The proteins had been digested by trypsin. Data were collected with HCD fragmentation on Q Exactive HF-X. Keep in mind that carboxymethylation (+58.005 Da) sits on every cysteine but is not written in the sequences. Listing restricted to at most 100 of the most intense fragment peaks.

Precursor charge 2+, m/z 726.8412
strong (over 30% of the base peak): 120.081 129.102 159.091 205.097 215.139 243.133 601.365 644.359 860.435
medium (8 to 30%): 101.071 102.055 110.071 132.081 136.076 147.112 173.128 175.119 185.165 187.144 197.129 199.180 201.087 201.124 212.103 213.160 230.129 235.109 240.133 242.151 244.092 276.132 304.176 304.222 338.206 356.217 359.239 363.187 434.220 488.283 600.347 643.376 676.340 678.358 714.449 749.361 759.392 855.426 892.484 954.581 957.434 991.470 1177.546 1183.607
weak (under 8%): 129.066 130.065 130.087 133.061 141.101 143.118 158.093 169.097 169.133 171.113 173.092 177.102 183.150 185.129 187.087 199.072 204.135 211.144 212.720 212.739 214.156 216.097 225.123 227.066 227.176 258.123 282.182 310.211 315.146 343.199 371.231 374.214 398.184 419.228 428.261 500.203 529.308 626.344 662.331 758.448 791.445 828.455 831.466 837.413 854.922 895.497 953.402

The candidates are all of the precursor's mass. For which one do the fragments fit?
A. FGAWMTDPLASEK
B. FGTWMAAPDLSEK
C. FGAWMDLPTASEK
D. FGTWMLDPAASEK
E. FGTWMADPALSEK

A

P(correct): 0.90
Fragment matches: 102.055 is imm(E) | 120.081 is imm(F) | 129.102 is y1-18 | 130.087 is y1-17 | 147.112 is y1 | 159.091 is imm(W) | 177.102 is a2 | 187.087 is b2-18 | 205.097 is b2 | 258.123 is b3-18 | 276.132 is b3 | 282.182 is int(PLA) | 315.146 is int(GAW) | 363.187 is y3 | 434.220 is y4 | 529.308 is y5-18 | 626.344 is y6-18 | 644.359 is y6 | 759.392 is y7 | 860.435 is y8 | 991.470 is y9 | 1177.546 is b11